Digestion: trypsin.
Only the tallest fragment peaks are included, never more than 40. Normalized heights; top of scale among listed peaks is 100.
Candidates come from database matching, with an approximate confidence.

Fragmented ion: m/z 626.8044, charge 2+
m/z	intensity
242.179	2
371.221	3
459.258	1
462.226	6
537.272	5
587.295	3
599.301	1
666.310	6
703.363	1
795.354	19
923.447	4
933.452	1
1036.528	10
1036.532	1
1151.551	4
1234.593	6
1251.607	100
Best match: TDLKEEYQAR, 0.99
PTMs: none
Chemical formula: C53H85N15O20
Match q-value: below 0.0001
Interpreted peaks: 462.23 = y7^2; 537.27 = y4; 587.30 = b5; 666.31 = y5; 795.35 = y6; 923.45 = y7; 1036.53 = y8; 1151.55 = y9